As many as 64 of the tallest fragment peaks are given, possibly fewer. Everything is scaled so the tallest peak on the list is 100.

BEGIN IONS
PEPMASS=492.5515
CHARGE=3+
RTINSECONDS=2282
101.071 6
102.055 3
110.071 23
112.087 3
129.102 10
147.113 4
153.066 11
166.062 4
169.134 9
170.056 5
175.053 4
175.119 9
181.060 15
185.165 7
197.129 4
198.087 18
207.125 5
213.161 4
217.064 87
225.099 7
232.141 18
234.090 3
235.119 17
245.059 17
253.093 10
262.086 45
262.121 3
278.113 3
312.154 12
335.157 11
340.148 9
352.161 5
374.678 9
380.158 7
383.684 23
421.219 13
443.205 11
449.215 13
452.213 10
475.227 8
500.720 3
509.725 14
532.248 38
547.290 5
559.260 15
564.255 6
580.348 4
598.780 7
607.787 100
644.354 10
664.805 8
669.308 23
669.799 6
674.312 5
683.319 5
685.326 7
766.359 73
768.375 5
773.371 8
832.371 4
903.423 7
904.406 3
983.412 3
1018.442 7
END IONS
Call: M[Oxidation]NPVDHPHGGGEGR (near certain)
Chemical formula: C59H90N22O21S
Theoretical neutral mass: 1474.6372 Da
Error: -3.0 ppm
Intensity explained: 70%
Precursor neutral mass: 1474.633 Da
Residues the ladder does not order: G10-E12
Annotated peaks: {"y1": 175.119, "y2": 232.141, "y5": 475.227, "y6": 532.248, "y7": 669.308, "y7²⁺": 335.157, "y8": 766.359, "y8²⁺": 383.684, "y9": 903.423, "y9²⁺": 452.213, "y10": 1018.442, "y10²⁺": 509.725, "y11²⁺": 559.260, "y12²⁺": 607.787, "y13²⁺": 664.805, "b2": 262.086, "y8-H2O²⁺": 374.678, "y9-H2O²⁺": 443.205, "y10-H2O²⁺": 500.720, "y12-H2O²⁺": 598.780, "b2-CH4SO": 198.087, "b2-NH3": 245.059, "b9-H2O": 983.412, "a2": 234.090, "internal PV-CO": 169.134, "internal PV": 197.129, "internal HP-CO": 207.125, "internal DH-CO": 225.099, "internal HP": 235.119, "internal DH": 253.093, "internal PVD": 312.154, "internal VDH": 352.161, "internal PVDH": 449.215, "imm(E)": 102.055, "imm(H)": 110.071, "imm(R-NH3)": 112.087}

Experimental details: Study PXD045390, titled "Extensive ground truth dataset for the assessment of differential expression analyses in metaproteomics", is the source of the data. Digested with trypsin. Note that the data were acquired on Orbitrap Exploris 480 with HCD fragmentation.